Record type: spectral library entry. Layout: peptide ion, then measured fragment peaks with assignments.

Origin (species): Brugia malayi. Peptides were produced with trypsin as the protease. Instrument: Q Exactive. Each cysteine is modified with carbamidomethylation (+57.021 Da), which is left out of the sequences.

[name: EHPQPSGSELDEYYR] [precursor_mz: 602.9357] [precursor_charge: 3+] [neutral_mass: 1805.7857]
m/z intensità assegnazione
157.133 100
745.312 88 y(5)
647.333 64
136.075 63 imm(Y)
185.128 58
102.055 45 a(1)
175.118 39 y(1)
630.286 37 y(4)
267.108 35 b(2)
226.118 34 internal-PQ
501.244 32 y(3)
949.396 30 b(9)
249.097 30 b(2)-H2O
314.170 29
858.396 28 y(6)
1020.501 25
492.218 24 b(4)
760.416 22
291.165 22
338.181 20 y(2)
891.457 19
129.102 19
110.071 17 imm(H)
245.076 16 internal-DE
321.155 16 y(2)-NH3
115.087 15
404.249 14
244.092 14
167.081 13 internal-PS-H2O
221.103 13
217.081 13 internal-SE
147.112 13
466.198 12 b(9)-H2O++
445.211 12
206.092 12
229.117 12 internal-LD
199.070 11 internal-SE-H2O
474.208 11 b(4)-H2O
185.092 11 internal-PS
820.355 11 b(8)
234.144 10
215.139 10 internal-EL-CO
931.388 9 b(9)-H2O
158.092 9 y(1)-NH3
198.123 9 internal-PQ-CO
612.274 9 y(4)-H2O
802.342 9 b(8)-H2O
243.133 9 internal-EL
358.160 9 b(7)-H2O++
201.123 9 internal-LD-CO
299.138 8
187.071 7
590.313 7
357.176 7
233.095 7
733.324 7 b(7)
346.149 7 b(3)-H2O
197.128 7
250.081 7
263.113 7
116.071 7
380.714 7
130.086 6
120.081 6
//
P(correct): 99%

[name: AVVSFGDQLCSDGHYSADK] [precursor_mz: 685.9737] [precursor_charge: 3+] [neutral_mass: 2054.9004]
m/z intensità assegnazione
143.117 100 a(2)
171.112 88 b(2)
120.080 51 imm(F)
893.866 50 y(16)++
943.903 45 y(17)++ isotope
776.817 42 y(14)++
850.850 34 y(15)++ isotope
943.403 30 y(17)++
110.071 25 imm(H)
207.112 23 internal-SF-CO
129.102 21 y(1)-H2O
850.346 19 y(15)++
1139.432 17 y(10)
301.112 15 internal-GDQ
270.180 14 b(3)
187.107 14 internal-VS
147.112 13 y(1)
101.071 13 imm(Q)
262.138 13 y(2)
1252.517 12 y(11)
102.055 11
979.410 11 y(9)
629.270 11 y(17)+++
420.206 11 y(4)
157.096 10
175.118 10
136.075 10 imm(Y)
225.159 9
682.282 9 y(12)-NH3++
748.308 7 y(13)++
333.175 7 y(3)
567.236 7
357.211 7 b(4)
173.055 7 internal-GD
387.199 7
197.128 7
583.269 7 y(5)
186.123 6
127.050 6
690.792 6 y(12)++
759.542 6
235.106 6 internal-SF
130.086 6 y(1)-NH3
1912.860 6
1361.414 6
1188.831 6
2099.933 6
205.096 6 internal-FG
2050.344 5
167.081 5
691.584 5
159.112 5 internal-VS-CO
1268.089 5
884.862 5 y(16)-H2O++
128.081 5
162.091 5
297.830 5
793.877 5
2077.106 5
199.143 5 internal-VV
245.093 5
184.107 5
422.202 5
365.596 5
//
P(correct): 99%

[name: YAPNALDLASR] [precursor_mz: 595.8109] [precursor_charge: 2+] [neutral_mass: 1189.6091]
m/z intensità assegnazione
478.760 100 y(9)++
136.075 44 imm(Y)
446.271 31 y(4)
212.102 26 internal-PN
561.296 23 y(5)
956.513 23 y(9)
745.418 23 y(7)
859.459 22 y(8)
207.112 22 a(2)
175.118 18 y(1)
143.117 15
674.380 15 y(6)
283.139 13 internal-APN
167.081 13
244.164 11
171.112 11
235.107 10 b(2)
300.154 10 internal-ALD
129.102 10
586.802 9 precursor-H2O++
102.055 9
201.123 9 internal-LD-CO
792.383 8
351.202 8
158.092 8 y(1)-NH3
357.067 7
229.117 7 internal-LD
333.187 7 y(3)
110.071 6
147.112 6
120.081 6
184.108 6 internal-PN-CO
116.071 6
514.277 5 y(10)++
355.069 5
262.150 5 y(2)
183.112 5
238.118 5
133.043 5
130.086 5
159.076 5 internal-AS
316.161 4 y(3)-NH3
396.222 4 internal-PNAL
185.164 4
171.076 4
287.005 4
157.097 4
245.123 4 y(2)-NH3
231.060 4
842.433 4 y(8)-NH3
200.139 4
115.087 4
469.754 4 y(9)-H2O++
139.086 4
470.247 4 y(9)-NH3++
282.144 4
125.071 4
285.009 4
186.086 3 internal-NA
182.128 3
185.092 3
119.049 3
511.250 3 internal-PNALD
1001.436 3
//
P(correct): 99%